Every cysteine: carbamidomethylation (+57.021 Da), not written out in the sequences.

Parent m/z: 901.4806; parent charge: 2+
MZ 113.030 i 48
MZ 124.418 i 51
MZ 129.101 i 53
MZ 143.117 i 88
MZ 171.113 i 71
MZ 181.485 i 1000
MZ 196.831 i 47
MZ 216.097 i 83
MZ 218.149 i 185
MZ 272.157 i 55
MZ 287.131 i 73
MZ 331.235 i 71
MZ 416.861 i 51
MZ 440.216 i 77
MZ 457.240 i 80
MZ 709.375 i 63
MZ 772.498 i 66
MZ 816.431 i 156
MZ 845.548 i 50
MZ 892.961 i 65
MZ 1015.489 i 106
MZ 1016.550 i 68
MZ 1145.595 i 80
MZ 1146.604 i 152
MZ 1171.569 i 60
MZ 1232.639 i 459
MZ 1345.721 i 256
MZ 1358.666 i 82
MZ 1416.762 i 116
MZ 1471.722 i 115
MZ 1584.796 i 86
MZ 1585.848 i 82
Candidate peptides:
1. GITNALSEEDKEALIAK (prob. 99%)
Modifications: none
Precursor error: -0.1 ppm
Explained intensity: 56%
Cleavages seen: 11 of 16
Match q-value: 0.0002
Protein: Bifunctional glutamate/proline--tRNA ligase (EPRS1, P07814)
Position in protein: 1310-1326
Taxon: Homo sapiens
Measured neutral mass: 1800.947 Da
Peptide ends: one end was not made by the enzyme
Peak labels:
y11	1232.639
y12	1345.721
y2	218.149
y15(2+)	816.431
y13	1416.762
b14	1471.722
a2	143.117
b15	1584.796
internal TN	216.097
b13	1358.666
b5	457.240
y10	1145.595
b5-NH3	440.216
b2	171.113
y3	331.235
y9	1016.550
y7	772.498
p-NH3(2+)	892.961
b3	272.157
y1-H2O	129.101

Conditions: Derived from Homo sapiens. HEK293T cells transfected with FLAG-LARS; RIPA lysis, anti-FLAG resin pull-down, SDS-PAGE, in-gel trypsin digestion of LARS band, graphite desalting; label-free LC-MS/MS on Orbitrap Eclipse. Sample conditions: strain: HEK293T; material: cells; genotype: overexpression of FLAG-tagged LARS; extract: anti-FLAG affinity purification, in-gel digest of LARS band. Digestion was done with trypsin. Tandem mass spectra were obtained on Orbitrap Eclipse.